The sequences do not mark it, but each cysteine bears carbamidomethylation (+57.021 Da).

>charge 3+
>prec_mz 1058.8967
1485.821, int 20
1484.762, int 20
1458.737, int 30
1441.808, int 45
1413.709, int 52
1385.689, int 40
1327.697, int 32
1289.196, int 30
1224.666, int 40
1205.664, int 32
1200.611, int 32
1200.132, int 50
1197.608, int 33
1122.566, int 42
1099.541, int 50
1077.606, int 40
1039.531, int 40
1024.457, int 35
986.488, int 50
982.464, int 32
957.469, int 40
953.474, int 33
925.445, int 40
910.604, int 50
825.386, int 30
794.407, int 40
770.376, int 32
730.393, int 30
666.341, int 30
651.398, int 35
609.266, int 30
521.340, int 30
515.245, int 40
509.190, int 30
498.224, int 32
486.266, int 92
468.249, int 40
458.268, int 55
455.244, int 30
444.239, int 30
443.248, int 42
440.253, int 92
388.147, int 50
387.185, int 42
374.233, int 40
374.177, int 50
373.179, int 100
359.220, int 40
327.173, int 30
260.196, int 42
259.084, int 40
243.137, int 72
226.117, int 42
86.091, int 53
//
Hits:
1. VGTDLLEEEITKFEEHVQSVDIAAFNKI - 90%
PTMs: none | Molecular formula: C142H224N34O48 | Theoretical neutral mass: 3173.6132 Da | Precursor error: +17.3 ppm | Share of listed intensity explained: 32% | Bonds covered: 11 of 27 | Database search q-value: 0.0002 | Source protein: Elongation factor 1-delta (EEF1D, P29692) | Position in protein: 254-281 | Neutral mass: 3173.668 Da
Identified fragments: {"260.196": "y2", "373.179": "b4", "374.233": "y3", "458.268": "a5", "468.249": "b5-H2O", "486.266": "b5", "794.407": "b14-NH3++", "986.488": "b9", "1077.606": "y10", "1099.541": "b10", "1200.611": "b11", "1205.664": "y11", "1327.697": "b24++", "1441.808": "y13", "1458.737": "b13-NH3"}

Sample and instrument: The material is from Homo sapiens. Conditions of this sample: strain: 414C2 induced pluripotent stem cell line; material: cells. Protease: trypsin. Spectrometer: TripleTOF 5600.